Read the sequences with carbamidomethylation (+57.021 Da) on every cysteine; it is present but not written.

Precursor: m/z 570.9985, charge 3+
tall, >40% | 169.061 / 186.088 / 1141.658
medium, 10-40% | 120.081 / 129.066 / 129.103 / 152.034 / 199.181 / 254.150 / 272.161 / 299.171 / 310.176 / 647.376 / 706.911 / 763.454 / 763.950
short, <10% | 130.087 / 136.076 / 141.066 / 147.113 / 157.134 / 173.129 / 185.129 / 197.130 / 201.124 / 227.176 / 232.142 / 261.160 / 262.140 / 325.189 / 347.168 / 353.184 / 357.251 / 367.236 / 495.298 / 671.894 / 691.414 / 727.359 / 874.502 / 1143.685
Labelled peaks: y1-H2O = 129.103 | y1-NH3 = 130.087 | y1 = 147.113 | LA-CO internal = 157.134 | b2-NH3 = 169.061 | SL-CO internal = 173.129 | LA internal = 185.129 | b2 = 186.088 | SL internal = 201.124 | LAS-H2O internal = 254.150 | y2 = 262.140 | LAS internal = 272.161 | b3 = 299.171 | b4-NH3 = 353.184 | PGLNL internal = 495.298 | y6 = 647.376 | y14^2+ = 706.911 | y15^2+ = 763.454 | y15^2+ isotope = 763.950 | y8 = 874.502 | y11 = 1141.658
Best candidate: GQLASLPGLNLGSLKDK
Match probability: 0.90
Modified residues: none
Monoisotopic mass: 1709.9676 Da
Error: +3.6 ppm
Matched intensity: 71%
Bonds covered: 7 of 16
Source protein: Complexin-3 (CPLX3, Q8WVH0)
Location: 124-140
Precursor neutral mass: 1709.974 Da
Residues the ladder does not order: G1-Q2, A4-L6, P7-L9, N10-L11, G12-K15

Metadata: The specimen is from Homo sapiens. Precursor fragmentation: HCD.